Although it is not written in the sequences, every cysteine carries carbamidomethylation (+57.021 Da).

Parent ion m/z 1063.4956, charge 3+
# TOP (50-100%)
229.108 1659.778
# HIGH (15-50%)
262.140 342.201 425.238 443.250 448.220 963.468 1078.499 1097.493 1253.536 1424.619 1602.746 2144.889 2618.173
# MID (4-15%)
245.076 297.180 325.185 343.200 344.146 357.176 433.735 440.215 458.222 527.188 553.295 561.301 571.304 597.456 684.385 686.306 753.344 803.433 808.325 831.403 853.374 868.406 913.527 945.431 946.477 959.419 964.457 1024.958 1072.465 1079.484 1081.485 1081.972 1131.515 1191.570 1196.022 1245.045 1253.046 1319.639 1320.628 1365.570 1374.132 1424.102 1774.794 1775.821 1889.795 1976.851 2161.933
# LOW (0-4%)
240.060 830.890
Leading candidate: DLITQIDEVNASDDGPGEQLDCNKIWDK
Chance of being right: 0.99
Mods: only the fixed ones | Molecular formula: C134H210N36O52S | Calculated mass: 3187.4616 Da | Matched intensity: 57% | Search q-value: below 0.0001 | Source protein: BZIP domain-containing protein (SMACR_06328, A0A8S9A3H6) | Measured neutral mass: 3187.465 Da
Peak labels:
ion	m/z
y(2)	262.140
y(3)	448.220
y(4)	561.301
y(6)	803.433
y(7)	963.468
y(8)	1078.499
y(9)	1191.570
y(10)	1319.639
y(12)++	753.344
y(13)	1602.746
y(14)	1659.778
y(15)	1774.794
y(16)++	945.431
y(17)	1976.851
y(19)	2161.933
y(19)++	1081.485
y(22)++	1253.046
y(23)	2618.173
b(3)	342.201
b(4)	443.250
b(5)	571.304
b(6)	684.385
y(19)-NH3	2144.889
y(19)-H2O++	1072.465
b(4)-H2O	425.238
b(5)-H2O	553.295
internal DE	245.076
internal DEV	344.146
internal QID	357.176
internal TQID	458.222

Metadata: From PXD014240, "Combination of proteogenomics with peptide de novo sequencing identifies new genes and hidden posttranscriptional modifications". Material from Sordaria macrospora was analysed. Sample details: strain: R19027 (wild type); genotype: wild type; genome: PRJNA391581; material: mycelium; time: 7 days; medium: BMM liquid medium; method: trypsin digestion, pH 8. Proteins were subjected to digestion with trypsin.